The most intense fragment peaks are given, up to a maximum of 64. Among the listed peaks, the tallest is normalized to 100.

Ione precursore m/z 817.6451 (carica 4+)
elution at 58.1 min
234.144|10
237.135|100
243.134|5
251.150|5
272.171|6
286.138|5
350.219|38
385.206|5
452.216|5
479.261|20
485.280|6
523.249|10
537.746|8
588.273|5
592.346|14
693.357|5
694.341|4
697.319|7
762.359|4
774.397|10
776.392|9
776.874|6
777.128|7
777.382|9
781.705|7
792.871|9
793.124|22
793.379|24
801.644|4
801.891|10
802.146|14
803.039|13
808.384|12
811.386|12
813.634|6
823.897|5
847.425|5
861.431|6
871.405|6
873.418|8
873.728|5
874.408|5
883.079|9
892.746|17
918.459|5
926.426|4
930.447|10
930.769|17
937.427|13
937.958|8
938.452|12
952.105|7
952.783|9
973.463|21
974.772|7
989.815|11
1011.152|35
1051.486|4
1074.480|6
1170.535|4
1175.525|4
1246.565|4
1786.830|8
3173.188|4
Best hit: VHIEIGPDGRVTGEADVEFATHEDAVAAM[Oxidation]SK [99%]
PTMs: oxidation on M29
Chemical formula: C139H219N39O50S
Theoretical neutral mass: 3266.5514 Da
Precursor mass error: -0.0 ppm
Intensity explained: 73%
Bonds covered: 19 of 30
Taxon: Homo sapiens
Observed mass: 3266.551 Da
Stretches of unproven order: P7-D8, R10-D16, V17-E18, A25-V26, A28-M29, S30-K31
Peak annotations: 234.144 y2; 237.135 b2; 243.134 internal IE; 251.150 internal HI; 286.138 internal ADV; 350.219 b3; 452.216 y4; 479.261 b4; 523.249 y5; 537.746 y10++; 588.273 y11++; 592.346 b5; 693.357 y7; 697.319 y13++; 792.871 y30++++; 793.124 y30++++ isotope; 793.379 y30++++ 2nd isotope; 801.644 precursor-CH4SO++++; 801.891 precursor-CH4SO++++ isotope; 802.146 precursor-CH4SO++++ 2nd isotope; 803.039 y23+++; 808.384 y8; 811.386 y15++; 823.897 b16++; 861.431 b8; 873.728 y25+++; 892.746 y26+++; 918.459 b9; 930.447 y27+++; 937.427 y9; 937.958 b18++; 938.452 b18++ isotope; 973.463 y28+++; 1011.152 y29+++; 1074.480 y10; 1175.525 y11; 1246.565 y12

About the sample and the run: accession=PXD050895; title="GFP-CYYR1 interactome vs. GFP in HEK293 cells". The sample analysed here came from Homo sapiens. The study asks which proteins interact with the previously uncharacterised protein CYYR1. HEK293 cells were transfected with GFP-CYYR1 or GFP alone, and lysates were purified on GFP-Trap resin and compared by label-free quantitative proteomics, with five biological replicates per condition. The enzyme used for digestion was trypsin. Fragmentation was carried out by HCD, with Q Exactive HF-X as the instrument.